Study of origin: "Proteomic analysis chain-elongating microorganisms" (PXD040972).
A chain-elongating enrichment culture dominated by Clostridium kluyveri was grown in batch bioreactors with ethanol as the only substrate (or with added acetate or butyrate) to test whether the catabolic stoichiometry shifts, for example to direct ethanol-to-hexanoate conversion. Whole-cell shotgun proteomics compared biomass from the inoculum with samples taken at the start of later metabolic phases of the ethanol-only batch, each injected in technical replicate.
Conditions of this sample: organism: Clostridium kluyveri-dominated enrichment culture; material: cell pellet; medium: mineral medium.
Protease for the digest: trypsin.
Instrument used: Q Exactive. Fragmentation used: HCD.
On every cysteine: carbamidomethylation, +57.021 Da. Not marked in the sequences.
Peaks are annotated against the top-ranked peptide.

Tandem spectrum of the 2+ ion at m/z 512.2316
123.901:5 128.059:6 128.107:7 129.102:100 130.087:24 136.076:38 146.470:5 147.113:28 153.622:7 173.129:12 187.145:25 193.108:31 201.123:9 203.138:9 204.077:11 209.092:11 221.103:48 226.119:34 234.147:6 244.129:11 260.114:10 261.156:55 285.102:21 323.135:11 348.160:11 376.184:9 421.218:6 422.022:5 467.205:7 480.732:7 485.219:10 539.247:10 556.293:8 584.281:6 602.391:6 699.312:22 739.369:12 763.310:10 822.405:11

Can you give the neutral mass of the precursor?
From (m/z − 1.00728) × 2 we get 1022.449 Da.

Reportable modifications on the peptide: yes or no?
Yes. The peptide carries the following: oxidation on M2.

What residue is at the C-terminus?
Lysine, written K.

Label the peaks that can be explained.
{"y1-H2O": 129.102, "y1-NH3": 130.087, "immonium Y": 136.076, "y1": 147.113, "b2-CH4SO": 221.103, "y2-NH3": 244.129, "y2": 261.156, "b2": 285.102, "internal-M(ox)SL": 348.160, "y3": 376.184, "b4-CH4SO": 421.218, "b4-H2O": 467.205, "b4": 485.219, "y4": 539.247, "b5-CH4SO": 584.281, "b6-CH4SO": 699.312, "y6": 739.369, "b6": 763.310, "y7-CH4SO": 822.405}

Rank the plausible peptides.
HM(ox)SLYDNK
Match confidence: 0.99
Not ruled out: none